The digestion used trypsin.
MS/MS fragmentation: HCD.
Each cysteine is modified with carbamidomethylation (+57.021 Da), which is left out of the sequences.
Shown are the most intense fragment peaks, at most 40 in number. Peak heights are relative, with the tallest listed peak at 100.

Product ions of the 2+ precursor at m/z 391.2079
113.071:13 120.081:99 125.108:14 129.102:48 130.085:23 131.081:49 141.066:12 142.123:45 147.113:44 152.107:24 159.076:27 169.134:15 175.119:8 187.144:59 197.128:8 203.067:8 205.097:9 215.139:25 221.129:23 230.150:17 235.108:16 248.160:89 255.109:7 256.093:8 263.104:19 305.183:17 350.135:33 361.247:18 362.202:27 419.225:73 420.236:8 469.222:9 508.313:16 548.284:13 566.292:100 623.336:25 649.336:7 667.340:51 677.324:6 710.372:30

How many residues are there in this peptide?
A total of 7 residues.

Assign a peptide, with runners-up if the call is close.
ASDFITK
Confidence: 99%

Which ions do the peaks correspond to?
imm F at 120.081; y2 at 248.160; int(IT-CO) at 187.144; a2 at 131.081; y1-H2O at 129.102; y1 at 147.113; int(SDF) at 350.135; y6 at 710.372; b2 at 159.076; y5 at 623.336; int(IT) at 215.139; y1-NH3 at 130.085; int(DF) at 263.104; y3 at 361.247; y2-H2O at 230.150; y4 at 508.313; int(DF-CO) at 235.108; b2-H2O at 141.066; b3-H2O at 256.093; int(IT-H2O) at 197.128; int(SD) at 203.067

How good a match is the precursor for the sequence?
Calc. m/z 391.2082, error -0.7 ppm.

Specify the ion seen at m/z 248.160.
The signal at m/z 248.160 corresponds to y2, namely the last 2 residues (TK), charge 1+.

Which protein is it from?
Gelsolin (GSN, P06396), residues 362 to 368.